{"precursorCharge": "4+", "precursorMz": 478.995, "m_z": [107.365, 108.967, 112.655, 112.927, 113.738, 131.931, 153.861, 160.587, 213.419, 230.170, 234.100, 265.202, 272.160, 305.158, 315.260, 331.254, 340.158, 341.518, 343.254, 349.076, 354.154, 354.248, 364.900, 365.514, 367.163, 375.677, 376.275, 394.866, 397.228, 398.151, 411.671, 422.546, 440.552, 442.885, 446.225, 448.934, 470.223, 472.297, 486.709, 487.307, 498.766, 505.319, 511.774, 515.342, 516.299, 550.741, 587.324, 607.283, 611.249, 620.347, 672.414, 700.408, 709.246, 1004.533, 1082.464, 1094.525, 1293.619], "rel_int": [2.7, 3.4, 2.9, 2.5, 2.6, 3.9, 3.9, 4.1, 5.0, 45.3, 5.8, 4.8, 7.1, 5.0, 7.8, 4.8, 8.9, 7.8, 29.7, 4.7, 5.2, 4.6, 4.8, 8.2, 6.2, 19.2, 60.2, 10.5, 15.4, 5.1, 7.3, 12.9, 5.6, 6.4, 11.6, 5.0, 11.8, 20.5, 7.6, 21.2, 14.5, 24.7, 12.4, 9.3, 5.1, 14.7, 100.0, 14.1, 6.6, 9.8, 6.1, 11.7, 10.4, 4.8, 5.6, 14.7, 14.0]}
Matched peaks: tag ion = 230.170 | a1 = 315.260 | b1 = 343.254 | y1 = 376.275 | b2 = 472.297 | y6(2+) = 486.709 | y2-H2O = 487.307 | y2 = 505.319 | y7(2+) = 550.741 | b3 = 587.324 | y8(2+) = 607.283 | y3 = 620.347 | a4 = 672.414 | b4 = 700.408 | y7-H2O = 1082.464 | b7 = 1094.525 | b9 = 1293.619
Likeliest peptide: (tmt)-LEDLLQDAQDEK(tmt), carrying a calcium ion in place of two protons (+37.947 Da) at an undetermined site - 90%
Protein: Plectin (PLEC, A0A8I3N0L9); Protein's organism: Canis lupus; Measured neutral mass: 1911.951 Da

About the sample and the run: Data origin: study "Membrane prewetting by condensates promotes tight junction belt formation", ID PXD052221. Organism of origin: Canis lupus familiaris. Sample conditions: strain: MDCK-II. Cleavage enzyme: trypsin. Data acquired on Orbitrap Fusion Lumos.